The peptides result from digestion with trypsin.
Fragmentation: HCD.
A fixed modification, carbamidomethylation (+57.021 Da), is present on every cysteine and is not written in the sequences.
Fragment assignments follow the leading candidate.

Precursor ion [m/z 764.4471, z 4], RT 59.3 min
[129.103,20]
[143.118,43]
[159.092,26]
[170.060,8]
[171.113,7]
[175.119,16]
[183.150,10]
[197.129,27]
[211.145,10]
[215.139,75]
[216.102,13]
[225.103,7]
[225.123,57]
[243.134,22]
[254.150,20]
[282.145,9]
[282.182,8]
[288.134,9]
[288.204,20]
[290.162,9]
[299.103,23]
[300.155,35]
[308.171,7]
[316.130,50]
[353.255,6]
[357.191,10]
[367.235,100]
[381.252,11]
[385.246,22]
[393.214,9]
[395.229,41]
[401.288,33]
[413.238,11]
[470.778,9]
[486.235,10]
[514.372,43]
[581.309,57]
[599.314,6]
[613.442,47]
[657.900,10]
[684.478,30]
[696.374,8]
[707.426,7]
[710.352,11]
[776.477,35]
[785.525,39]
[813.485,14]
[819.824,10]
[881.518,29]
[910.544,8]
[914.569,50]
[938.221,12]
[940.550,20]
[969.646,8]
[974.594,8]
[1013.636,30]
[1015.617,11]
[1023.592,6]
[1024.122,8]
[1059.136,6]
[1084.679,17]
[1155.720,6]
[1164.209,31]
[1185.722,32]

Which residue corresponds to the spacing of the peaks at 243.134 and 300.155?
The gap equals 57.021 and corresponds to glycine (G), which has a residue mass of 57.021.

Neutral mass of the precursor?
3053.759 Da. Working: subtract the proton mass 1.00728 from the m/z, then multiply by 4.

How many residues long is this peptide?
It has 27 residues.

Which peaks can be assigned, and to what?
175.12 y1 +R | 288.20 y2 +L | 401.29 y3 +L | 514.37 y4 +L | 613.44 y5 +V | 684.48 y6 +A | 785.53 y7 +T | 914.57 y8 +E | 1013.64 y9 +V | 1084.68 y10 +A | 1185.72 y11 +T | 1059.14 y19^2 | 1164.21 y21^2 +PL | 776.48 y21^3 | 881.52 y23^3 +WE | 938.22 y25^3 +GI | 243.13 b2 +EL | 300.16 b3 +G | 413.24 b4 +I | 599.31 b5 +W | 225.12 b2-H2O | 282.15 b3-H2O | 395.23 b4-H2O | 581.31 b5-H2O | 710.35 b6-H2O | 215.14 a2 | 385.25 a4 | 143.12 internal-LG-CO | 171.11 internal-LG | 183.15 internal-PL-CO | 211.15 internal-PL | 282.18 internal-PLA | 288.13 internal-WE-CO | 316.13 internal-WE | 357.19 internal-GIW | 381.25 internal-PLAV | 393.21 internal-TYK | 486.24 internal-GIWE | 159.09 Imm-W

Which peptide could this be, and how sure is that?
  ELGIWEPLAVKLQTYKTAVETAVLLLR - 0.99

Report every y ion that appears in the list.
y1, y2, y3, y4, y5, y6, y7, y8, y9, y10, y11, y19, y21, y23 and y25.

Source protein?
T-complex protein 1 subunit gamma (CCT3, P49368), residues 492 to 518.